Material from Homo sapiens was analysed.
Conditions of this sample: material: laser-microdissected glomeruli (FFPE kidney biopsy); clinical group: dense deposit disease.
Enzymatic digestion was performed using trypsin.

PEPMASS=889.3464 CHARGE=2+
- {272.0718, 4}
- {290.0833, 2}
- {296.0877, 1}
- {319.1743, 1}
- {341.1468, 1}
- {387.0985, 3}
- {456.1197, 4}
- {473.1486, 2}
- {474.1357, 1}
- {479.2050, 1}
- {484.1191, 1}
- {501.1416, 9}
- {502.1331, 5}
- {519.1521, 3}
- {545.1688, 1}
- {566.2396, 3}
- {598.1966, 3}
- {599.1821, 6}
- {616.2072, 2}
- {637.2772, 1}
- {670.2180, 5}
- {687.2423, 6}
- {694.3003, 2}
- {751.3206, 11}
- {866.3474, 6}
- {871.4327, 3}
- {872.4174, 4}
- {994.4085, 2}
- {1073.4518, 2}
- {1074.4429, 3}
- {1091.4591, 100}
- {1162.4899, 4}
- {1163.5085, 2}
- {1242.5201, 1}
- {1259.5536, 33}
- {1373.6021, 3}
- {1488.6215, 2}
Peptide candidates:
1. EC(cam)DNPAPQNGGASC(triox)PGR	doubtful, 35%
2. something else	leaning, 65%
Precursor neutral mass: 1776.678 Da
What each peak is:
- 272.07: b2-H2O
- 290.08: b2
- 387.10: b3-H2O
- 501.14: b4-H2O
- 502.13: b4-NH3
- 519.15: b4
- 598.20: b5-H2O
- 599.18: b5-NH3
- 616.21: b5
- 670.22: b6-NH3
- 687.24: b6
- 866.35: y9
- 994.41: y10
- 1073.45: y11-H2O
- 1074.44: y11-NH3
- 1091.46: y11
- 1162.49: y12
- 1242.52: y13-NH3
- 1259.55: y13
- 1373.60: y14
- 1488.62: y15